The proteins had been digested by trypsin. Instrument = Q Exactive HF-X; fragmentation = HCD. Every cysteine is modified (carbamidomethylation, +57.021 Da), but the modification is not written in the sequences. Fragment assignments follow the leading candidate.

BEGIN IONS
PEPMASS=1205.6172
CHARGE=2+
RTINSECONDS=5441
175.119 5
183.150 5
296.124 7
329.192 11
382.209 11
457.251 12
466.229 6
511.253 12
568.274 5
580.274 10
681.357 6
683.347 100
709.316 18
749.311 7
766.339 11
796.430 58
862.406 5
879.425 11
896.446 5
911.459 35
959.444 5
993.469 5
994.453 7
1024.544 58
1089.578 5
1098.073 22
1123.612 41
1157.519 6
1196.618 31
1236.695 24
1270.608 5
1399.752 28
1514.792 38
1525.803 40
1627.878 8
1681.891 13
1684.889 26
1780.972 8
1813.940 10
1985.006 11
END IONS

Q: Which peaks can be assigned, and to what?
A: 175.119 [y1 +R], 329.192 [y3 +GP], 457.251 [y4 +Q], 683.347 [y6 +PE], 796.430 [y7 +I], 911.459 [y8 +D], 1024.544 [y9 +L], 1123.612 [y10 +V], 1236.695 [y11 +L], 1399.752 [y12 +Y], 1514.792 [y13 +D], 1627.878 [y14 +I], 1684.889 [y15 +G], 1813.940 [y16 +E], 1985.006 [y18 +GN], 1098.073 [y20++ +PL], 896.446 [b9], 296.124 [b3-NH3], 466.229 [b5-NH3], 580.274 [b6-NH3], 709.316 [b7-NH3], 766.339 [b8-NH3], 879.425 [b9-NH3], 993.469 [b10-H2O], 994.453 [b10-NH3], 1157.519 [b11-NH3], 1270.608 [b12-NH3], 1196.618 [parent-H2O++], 382.209 [int(PLGN)], 511.253 [int(PLGNE)], 568.274 [int(PLGNEG)]

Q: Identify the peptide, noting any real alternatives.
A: QSPLGNEGIDYLVLDIPEQGPR
Confidence: near certain
Runners-up: nothing close

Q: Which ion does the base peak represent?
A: The peak at m/z 683.347 is the ion y6, which here means the last 6 residues (PEQGPR), charge 1+.

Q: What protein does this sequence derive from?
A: Uncharacterized protein (Esi_0099_0098, D8LUC9), residues 80 to 101.

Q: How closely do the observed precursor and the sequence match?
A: The deviation from the calculated m/z of 1205.6161 is +0.9 ppm.